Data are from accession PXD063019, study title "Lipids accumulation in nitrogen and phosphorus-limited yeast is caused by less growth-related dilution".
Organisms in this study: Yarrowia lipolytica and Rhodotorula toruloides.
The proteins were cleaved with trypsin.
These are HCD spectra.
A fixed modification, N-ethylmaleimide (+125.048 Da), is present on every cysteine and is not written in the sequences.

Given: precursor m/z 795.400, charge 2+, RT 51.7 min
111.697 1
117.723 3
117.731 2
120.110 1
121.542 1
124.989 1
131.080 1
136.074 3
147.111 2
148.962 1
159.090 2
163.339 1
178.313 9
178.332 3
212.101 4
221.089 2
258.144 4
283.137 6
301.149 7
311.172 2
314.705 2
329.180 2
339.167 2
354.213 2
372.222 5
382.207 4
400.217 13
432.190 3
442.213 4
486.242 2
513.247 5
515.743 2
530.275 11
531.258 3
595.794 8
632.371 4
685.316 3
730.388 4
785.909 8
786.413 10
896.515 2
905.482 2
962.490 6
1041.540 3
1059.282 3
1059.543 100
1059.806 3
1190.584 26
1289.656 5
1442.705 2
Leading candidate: AASAVMPGGTDVSASLR
Assignment confidence: 90%
Calculated mass: 1588.7879 Da | Bonds covered: 6 of 16 | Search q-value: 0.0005 | Observed mass: 1588.785 Da
Annotation: 212.101 = b3-H2O; 258.144 = int SAV; 283.137 = b4-H2O; 301.149 = b4; 329.180 = int ASAV; 372.222 = a5; 382.207 = b5-H2O; 400.217 = b5; 513.247 = b6-H2O; 530.275 = y11++; 531.258 = b6; 595.794 = y12++; 632.371 = y6; 905.482 = y9; 962.490 = y10; 1041.540 = y11-H2O; 1059.543 = y11; 1190.584 = y12; 1289.656 = y13